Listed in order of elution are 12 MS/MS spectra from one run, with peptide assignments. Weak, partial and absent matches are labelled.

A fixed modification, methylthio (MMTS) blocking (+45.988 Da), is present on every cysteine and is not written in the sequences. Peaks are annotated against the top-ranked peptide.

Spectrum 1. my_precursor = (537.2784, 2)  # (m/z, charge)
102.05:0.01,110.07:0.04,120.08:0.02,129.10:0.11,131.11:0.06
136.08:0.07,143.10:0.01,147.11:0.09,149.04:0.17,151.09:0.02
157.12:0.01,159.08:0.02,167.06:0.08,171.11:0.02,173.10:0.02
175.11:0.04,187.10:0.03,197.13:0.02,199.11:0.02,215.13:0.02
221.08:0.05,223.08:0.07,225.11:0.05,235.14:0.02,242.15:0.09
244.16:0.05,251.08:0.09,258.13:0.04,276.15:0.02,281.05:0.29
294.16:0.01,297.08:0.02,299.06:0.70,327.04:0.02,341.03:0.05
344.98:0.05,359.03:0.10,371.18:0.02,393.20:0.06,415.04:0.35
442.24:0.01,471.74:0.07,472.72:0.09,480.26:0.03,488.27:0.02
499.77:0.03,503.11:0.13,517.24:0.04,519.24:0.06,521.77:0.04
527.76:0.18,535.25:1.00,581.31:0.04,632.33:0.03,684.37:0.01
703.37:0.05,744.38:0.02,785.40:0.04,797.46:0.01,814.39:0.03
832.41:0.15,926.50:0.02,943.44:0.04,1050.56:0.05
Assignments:
y1-18 129.10
b2 242.15
y2 276.15
y8-18^2 471.74
y4 519.24
y5 632.33
y6 703.37
y7-18 814.39
y7 832.41
y8-17 943.44
Proposed peptide: LQEALDQEK
P(correct): 0.80
Close rivals: IQELNEAEK - 0.05

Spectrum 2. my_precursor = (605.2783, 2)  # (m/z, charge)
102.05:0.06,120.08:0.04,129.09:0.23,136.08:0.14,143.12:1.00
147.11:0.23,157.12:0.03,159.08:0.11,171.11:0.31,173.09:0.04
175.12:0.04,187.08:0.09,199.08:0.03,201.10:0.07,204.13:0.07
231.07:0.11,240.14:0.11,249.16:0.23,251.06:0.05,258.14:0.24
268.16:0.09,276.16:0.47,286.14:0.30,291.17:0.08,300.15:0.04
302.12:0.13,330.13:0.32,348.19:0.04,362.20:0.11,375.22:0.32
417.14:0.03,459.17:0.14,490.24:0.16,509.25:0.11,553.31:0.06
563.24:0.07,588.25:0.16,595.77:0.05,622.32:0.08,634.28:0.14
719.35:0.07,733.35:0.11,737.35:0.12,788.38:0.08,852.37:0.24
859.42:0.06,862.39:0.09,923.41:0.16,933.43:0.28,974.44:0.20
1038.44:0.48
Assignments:
a2 143.12
y1 147.11
internal AS 159.08
b2 171.11
y2 204.13
b3 286.14
y3 291.17
y4 362.20
precursor-18^2 595.77
y6 622.32
y7 737.35
y8-64 788.38
y8 852.37
y9-64 859.42
y9 923.41
y10-64 974.44
y10 1038.44
Proposed peptide: GIDADDLM[Oxidation]ASGK with an M+1 precursor
P(correct): 0.99
Modifications: oxidation on M8 | Elemental formula: C48H81N13O21S | Share of listed intensity explained: 46%

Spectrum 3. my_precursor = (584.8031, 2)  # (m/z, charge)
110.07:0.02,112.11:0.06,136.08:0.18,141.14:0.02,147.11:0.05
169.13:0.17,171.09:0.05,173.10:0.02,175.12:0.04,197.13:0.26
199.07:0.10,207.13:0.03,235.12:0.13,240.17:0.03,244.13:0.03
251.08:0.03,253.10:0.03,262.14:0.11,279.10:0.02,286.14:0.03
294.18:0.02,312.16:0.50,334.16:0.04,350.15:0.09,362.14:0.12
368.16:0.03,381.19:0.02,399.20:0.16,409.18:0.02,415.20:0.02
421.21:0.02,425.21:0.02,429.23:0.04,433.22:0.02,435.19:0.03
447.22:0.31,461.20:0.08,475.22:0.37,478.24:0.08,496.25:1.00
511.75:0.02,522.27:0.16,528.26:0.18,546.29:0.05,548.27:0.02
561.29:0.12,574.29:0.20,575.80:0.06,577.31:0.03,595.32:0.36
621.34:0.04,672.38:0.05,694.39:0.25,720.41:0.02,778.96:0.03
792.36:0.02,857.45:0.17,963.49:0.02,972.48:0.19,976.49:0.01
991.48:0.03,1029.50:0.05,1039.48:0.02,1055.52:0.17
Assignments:
immonium H 110.07
immonium Y 136.08
y1 147.11
a2 169.13
b2 197.13
internal HD 253.10
y2 262.14
internal DY 279.10
b3 312.16
internal PHD 350.15
y3-18 381.19
y3 399.20
y7^2 429.23
internal GDYV 435.19
a4 447.22
b4 475.22
y4-18 478.24
y4 496.25
b9^2 511.75
a5 546.29
b5 574.29
precursor-18^2 575.80
y5-18 577.31
y5 595.32
y6 694.39
y7 857.45
y8 972.48
y9 1029.50
Proposed peptide: [Delta:H(2)C(2)]-IGDYVVPHDK
P(correct): 0.85
Modifications: an acetaldehyde adduct on the N-terminus | Precursor mass error: -0.7 ppm | Share of listed intensity explained: 72%

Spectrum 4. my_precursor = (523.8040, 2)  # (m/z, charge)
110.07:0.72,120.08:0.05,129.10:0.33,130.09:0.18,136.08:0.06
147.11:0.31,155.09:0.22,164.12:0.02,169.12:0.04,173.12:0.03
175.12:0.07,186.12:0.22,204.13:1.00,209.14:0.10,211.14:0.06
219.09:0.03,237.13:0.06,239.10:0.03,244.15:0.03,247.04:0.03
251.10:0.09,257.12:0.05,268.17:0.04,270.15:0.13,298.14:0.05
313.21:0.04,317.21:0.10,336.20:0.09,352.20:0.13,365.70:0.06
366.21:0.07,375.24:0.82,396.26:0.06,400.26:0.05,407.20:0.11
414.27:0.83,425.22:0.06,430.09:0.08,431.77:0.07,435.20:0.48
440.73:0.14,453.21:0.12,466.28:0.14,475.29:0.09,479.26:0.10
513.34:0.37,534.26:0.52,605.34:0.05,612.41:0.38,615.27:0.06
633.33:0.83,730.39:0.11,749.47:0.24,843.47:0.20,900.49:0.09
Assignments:
immonium H 110.07
y1-18 129.10
y1-17 130.09
y1 147.11
y2 204.13
internal HV-28 209.14
internal PL 211.14
internal HV 237.13
internal PLG 268.17
a3 270.15
b3 298.14
y3 317.21
internal HVV 336.20
b7^2 365.70
y7^2 375.24
y4-18 396.26
a4 407.20
y4 414.27
y8^2 431.77
b4 435.20
y9^2 475.29
y5 513.34
b5 534.26
a6 605.34
y6 612.41
b6 633.33
b7 730.39
y7 749.47
b8 843.47
b9 900.49
Proposed peptide: D[Dehydrated]SLHVVPLGK
P(correct): 0.45
Close rivals: D[Dehydrated]SLHVVPIGK - 0.45

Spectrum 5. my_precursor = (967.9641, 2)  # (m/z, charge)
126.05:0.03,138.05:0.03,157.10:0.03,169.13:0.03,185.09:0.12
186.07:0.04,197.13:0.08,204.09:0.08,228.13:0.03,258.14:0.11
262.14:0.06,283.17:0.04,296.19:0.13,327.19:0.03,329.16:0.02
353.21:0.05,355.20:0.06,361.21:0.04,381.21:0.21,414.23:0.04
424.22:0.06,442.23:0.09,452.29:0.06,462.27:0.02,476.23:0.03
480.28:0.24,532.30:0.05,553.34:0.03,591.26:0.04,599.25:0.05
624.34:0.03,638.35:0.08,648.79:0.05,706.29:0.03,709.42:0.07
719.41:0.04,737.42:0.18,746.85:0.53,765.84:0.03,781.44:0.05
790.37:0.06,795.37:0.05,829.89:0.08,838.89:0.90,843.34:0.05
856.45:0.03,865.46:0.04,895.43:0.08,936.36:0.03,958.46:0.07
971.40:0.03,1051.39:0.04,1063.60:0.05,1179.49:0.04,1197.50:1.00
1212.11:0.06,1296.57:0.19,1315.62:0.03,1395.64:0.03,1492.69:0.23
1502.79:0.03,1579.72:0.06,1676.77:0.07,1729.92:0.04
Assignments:
internal PS-28 157.10
internal PS 185.09
internal PV 197.13
b3 258.14
y2 262.14
b4 355.20
y3 361.21
internal PSPV 381.21
b5-18 424.22
b5 442.23
y4 476.23
internal PSPVV 480.28
y5 591.26
y10^2 599.25
b7 638.35
y11^2 648.79
y6 706.29
a8 709.42
b8-18 719.41
b8 737.42
y13^2 746.85
y14^2 790.37
y15-18^2 829.89
y15^2 838.89
y7 843.34
y16^2 895.43
precursor-18^2 958.46
y8 971.40
y10-18 1179.49
y10 1197.50
y11 1296.57
y12 1395.64
y13 1492.69
y14 1579.72
y15 1676.77
Proposed peptide: SGLPSPVVPEQHDDDVDK with an M+1 precursor
P(correct): 0.99
Modifications: none | Elemental formula: C82H128N22O32 | Share of listed intensity explained: 81%

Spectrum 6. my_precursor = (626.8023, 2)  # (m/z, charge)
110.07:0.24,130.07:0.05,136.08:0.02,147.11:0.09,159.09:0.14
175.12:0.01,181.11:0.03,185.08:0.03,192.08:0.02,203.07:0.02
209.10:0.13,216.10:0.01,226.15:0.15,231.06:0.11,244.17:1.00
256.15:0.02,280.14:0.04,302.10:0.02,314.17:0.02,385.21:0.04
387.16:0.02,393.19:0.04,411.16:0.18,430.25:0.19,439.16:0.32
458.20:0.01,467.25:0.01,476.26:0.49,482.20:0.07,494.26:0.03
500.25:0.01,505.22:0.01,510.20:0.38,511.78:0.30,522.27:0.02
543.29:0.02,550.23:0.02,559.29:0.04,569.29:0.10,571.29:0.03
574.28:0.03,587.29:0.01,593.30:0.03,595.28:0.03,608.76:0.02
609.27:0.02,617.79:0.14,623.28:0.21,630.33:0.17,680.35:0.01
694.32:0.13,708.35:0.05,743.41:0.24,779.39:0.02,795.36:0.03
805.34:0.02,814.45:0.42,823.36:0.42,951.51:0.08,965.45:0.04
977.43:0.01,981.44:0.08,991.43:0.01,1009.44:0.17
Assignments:
immonium H 110.07
y1 147.11
immonium W 159.09
internal AH-28 181.11
a2 203.07
internal AH 209.10
y2-18 226.15
b2 231.06
y2 244.17
internal AHA 280.14
b3 302.10
internal IAE 314.17
internal AIAE 385.21
a4 411.16
y3 430.25
b4 439.16
y8-18^2 467.25
y8^2 476.26
a5 482.20
internal IAEW 500.25
b9^2 505.22
b5 510.20
y9^2 511.78
y4 559.29
y10^2 569.29
a6 595.28
precursor-18^2 617.79
b6 623.28
y5 630.33
b7 694.32
y6 743.41
a8 795.36
b8-18 805.34
y7 814.45
b8 823.36
y8 951.51
a9 981.44
b9-18 991.43
b9 1009.44
Proposed peptide: DDAHAIAEWPK
P(correct): 0.99
Modifications: none | Elemental formula: C56H81N15O18 | Precursor mass error: +1.3 ppm | Share of listed intensity explained: 91%

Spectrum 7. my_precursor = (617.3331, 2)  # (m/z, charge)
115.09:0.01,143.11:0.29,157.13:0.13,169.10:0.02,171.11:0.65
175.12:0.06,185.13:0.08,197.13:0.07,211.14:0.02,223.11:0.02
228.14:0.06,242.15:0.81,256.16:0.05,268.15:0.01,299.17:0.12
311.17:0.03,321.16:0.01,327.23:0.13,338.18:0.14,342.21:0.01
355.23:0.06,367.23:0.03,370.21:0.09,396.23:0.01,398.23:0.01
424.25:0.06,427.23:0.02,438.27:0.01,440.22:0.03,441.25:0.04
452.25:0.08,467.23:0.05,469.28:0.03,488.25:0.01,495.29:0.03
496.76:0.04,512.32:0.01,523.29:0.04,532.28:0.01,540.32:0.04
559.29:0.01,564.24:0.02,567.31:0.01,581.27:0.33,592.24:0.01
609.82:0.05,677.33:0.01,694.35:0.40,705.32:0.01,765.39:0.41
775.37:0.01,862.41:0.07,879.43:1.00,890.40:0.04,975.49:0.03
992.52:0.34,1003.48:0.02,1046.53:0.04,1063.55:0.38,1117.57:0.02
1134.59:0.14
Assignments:
b2 171.11
y1 175.12
b3 242.15
internal ALN 299.17
y2-17 321.16
y2 338.18
b4 355.23
internal AALN 370.21
y7^2 440.22
b5-17 452.25
y3 467.23
y8-17^2 488.25
y8^2 496.76
a6 512.32
b6-17 523.29
y9^2 532.28
b6 540.32
y10-17^2 559.29
y4-17 564.24
y4 581.27
y5-17 677.33
y5 694.35
y6 765.39
y7-17 862.41
y7 879.43
y8-17 975.49
y8 992.52
y9-17 1046.53
y9 1063.55
y10-17 1117.57
y10 1134.59
Proposed peptide: VAALNAINQ[Deamidated]YR
P(correct): 0.99
Modifications: deamidation on Q9 | Elemental formula: C54H88N16O17 | Precursor mass error: +0.3 ppm | Share of listed intensity explained: 80%

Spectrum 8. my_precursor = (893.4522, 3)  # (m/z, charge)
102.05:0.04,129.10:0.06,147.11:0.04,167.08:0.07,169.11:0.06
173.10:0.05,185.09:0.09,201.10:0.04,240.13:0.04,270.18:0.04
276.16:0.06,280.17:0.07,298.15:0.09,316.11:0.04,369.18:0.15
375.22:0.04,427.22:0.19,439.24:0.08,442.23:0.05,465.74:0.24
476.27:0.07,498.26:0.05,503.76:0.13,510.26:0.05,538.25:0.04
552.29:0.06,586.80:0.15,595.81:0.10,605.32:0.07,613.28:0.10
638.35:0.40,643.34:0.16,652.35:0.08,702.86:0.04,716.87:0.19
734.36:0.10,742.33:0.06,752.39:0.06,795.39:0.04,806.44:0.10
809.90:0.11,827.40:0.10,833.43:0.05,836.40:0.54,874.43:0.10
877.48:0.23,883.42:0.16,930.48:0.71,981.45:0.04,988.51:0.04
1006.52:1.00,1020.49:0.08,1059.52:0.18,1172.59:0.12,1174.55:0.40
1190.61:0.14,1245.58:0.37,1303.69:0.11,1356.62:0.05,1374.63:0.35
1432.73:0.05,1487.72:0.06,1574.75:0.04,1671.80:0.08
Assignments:
immonium E 102.05
y1-18 129.10
y1 147.11
internal PS 185.09
internal PAA 240.13
y2 276.16
internal EAD 316.11
internal PAAE 369.18
y3 375.22
internal EPSI 427.22
b9^2 439.24
b4 442.23
y8^2 465.74
y4 476.27
internal PSIEA 498.26
b10^2 503.76
internal PSEPV 510.26
b11^2 552.29
b12-18^2 586.80
b12^2 595.81
y5 605.32
internal PSIEAD 613.28
b6 638.35
b13-18^2 643.34
b13^2 652.35
b14^2 716.87
y6 734.36
b15^2 752.39
b8 806.44
b16^2 809.90
y15-18^2 827.40
y7 833.43
y15^2 836.40
b17^2 874.43
b9 877.48
y8 930.48
b10-18 988.51
b10 1006.52
y19^2 1020.49
y9 1059.52
b12-18 1172.59
y10 1174.55
b12 1190.61
y11 1245.58
b13 1303.69
y12-18 1356.62
y12 1374.63
b14 1432.73
y13 1487.72
y14 1574.75
y15 1671.80
Proposed peptide: KPSEPVPAAEPSIEADEPVEETVEK with an M+1 precursor
P(correct): 0.90
Modifications: none | Elemental formula: C116H185N27O45 | Share of listed intensity explained: 91%

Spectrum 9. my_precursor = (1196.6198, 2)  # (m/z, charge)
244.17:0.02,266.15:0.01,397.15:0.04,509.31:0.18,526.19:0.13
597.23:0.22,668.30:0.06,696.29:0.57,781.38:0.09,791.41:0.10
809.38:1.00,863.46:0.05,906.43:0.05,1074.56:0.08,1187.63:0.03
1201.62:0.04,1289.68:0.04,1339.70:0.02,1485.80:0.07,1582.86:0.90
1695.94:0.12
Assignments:
y2 244.17
internal APP 266.15
b4 397.15
y5 509.31
b5 526.19
b6 597.23
a7 668.30
b7 696.29
a8 781.38
b8 809.38
y9 863.46
b9 906.43
b12 1201.62
y14 1289.68
y16 1485.80
y17 1582.86
y18 1695.94
Proposed peptide: GDSHEAVLPPVVGGNVGPEAPPAPK with an M+1 precursor
P(correct): 0.90
Modifications: none | Elemental formula: C106H167N29O34 | Share of listed intensity explained: 94%

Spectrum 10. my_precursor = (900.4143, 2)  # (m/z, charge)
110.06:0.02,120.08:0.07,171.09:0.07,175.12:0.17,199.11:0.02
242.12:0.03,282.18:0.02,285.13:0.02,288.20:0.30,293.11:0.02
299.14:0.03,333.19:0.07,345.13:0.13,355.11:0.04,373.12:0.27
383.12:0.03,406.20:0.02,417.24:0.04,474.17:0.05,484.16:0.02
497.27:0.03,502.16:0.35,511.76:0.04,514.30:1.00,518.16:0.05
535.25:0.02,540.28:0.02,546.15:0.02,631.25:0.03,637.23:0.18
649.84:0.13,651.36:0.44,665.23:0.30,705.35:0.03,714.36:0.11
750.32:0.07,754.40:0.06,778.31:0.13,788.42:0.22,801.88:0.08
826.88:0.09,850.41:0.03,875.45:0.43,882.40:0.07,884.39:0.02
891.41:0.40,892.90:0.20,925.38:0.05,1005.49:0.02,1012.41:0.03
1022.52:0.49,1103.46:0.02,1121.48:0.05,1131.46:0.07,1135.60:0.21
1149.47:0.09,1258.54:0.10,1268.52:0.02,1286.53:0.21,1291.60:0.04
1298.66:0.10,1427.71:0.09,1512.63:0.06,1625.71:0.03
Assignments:
immonium F 120.08
y1 175.12
y2 288.20
internal YE 293.11
y4-17 497.27
y8^2 511.76
y4 514.30
b4 631.25
y5 651.36
a5 750.32
b5 778.31
y6 788.42
y7 875.45
precursor-18^2 891.41
b6 925.38
y8-17 1005.49
b7 1012.41
y8 1022.52
a8 1121.48
b8-18 1131.46
b8 1149.47
a9 1258.54
b9-18 1268.52
b9 1286.53
b11 1512.63
b12 1625.71
Proposed peptide: [Formyl]-FYEYFFSHHPELR
P(correct): 0.80

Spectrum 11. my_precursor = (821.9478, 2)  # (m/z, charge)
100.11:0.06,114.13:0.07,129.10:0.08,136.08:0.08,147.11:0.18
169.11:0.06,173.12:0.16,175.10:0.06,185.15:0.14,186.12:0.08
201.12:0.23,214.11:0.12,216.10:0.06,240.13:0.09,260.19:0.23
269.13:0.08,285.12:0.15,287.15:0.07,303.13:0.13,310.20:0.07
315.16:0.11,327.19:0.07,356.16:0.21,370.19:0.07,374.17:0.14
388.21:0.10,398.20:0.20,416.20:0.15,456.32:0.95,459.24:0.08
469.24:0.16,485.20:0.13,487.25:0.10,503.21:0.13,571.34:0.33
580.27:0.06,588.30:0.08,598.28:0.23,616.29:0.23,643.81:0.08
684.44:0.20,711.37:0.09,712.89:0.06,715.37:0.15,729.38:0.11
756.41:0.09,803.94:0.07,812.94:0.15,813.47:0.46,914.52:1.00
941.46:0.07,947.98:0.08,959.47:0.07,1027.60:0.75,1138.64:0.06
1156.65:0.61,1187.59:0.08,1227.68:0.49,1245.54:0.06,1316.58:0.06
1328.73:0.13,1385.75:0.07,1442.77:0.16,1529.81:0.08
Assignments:
internal GGT 216.10
b3-18 240.13
y2 260.19
internal SGGT 303.13
b4 315.16
y4 456.32
b6-18 469.24
b6 487.25
y5 571.34
a7 588.30
b7-18 598.28
b7 616.29
y6 684.44
b8-18 711.37
y14-18^2 712.89
b8 729.38
y15-18^2 756.41
precursor-18^2 812.94
y7 813.47
y8 914.52
b10-18 941.46
b10 959.47
y9 1027.60
y10-18 1138.64
y10 1156.65
b12 1187.59
y11 1227.68
y12 1328.73
y13 1385.75
y14 1442.77
y15 1529.81
Proposed peptide: LSGGTAELTQ[Deamidated]IDPVLK
P(correct): 0.99
Modifications: deamidation on Q10 | Elemental formula: C72H123N17O26 | Precursor mass error: -0.9 ppm | Share of listed intensity explained: 68%

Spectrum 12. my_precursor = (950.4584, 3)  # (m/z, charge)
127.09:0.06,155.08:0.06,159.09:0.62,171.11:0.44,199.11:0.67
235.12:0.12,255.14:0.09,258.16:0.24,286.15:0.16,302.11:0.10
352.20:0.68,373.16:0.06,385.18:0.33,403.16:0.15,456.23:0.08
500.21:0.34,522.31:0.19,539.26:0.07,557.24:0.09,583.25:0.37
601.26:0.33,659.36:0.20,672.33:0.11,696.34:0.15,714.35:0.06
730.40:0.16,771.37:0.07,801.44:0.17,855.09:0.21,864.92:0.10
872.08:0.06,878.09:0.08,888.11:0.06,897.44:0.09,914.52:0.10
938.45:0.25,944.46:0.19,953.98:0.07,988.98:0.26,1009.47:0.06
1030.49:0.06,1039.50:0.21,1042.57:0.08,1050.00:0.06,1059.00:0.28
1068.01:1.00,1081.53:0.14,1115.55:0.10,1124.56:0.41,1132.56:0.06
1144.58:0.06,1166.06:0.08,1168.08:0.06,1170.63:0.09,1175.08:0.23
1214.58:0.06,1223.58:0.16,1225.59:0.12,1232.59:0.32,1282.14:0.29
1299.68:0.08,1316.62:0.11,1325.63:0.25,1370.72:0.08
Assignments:
b2-18 155.08
immonium W 159.09
y2 255.14
y3 352.20
internal WDT 403.16
y5 522.31
b5-18 557.24
y6 659.36
y7 730.40
y8 801.44
y9 914.52
precursor-18^3 944.46
y10 1042.57
y20^2 1081.53
y11 1170.63
Proposed peptide: TAWDTLGTT[Formyl]FNDEAQQQLAAHGLPHV
P(correct): 0.20
Close rivals: TAWDTLGT[Formyl]TFNDEAQQQLAAHGLPHV - 0.20

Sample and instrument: This sample is of Heligmosomoides polygyrus bakeri origin. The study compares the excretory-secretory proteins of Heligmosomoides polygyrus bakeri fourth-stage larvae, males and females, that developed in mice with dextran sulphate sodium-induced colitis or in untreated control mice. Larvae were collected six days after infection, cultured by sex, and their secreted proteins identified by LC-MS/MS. Sample details: material: excretory-secretory products; time: L4 stage (6 days post infection). The proteins were cleaved with trypsin. The peptides were measured on LTQ Orbitrap Elite.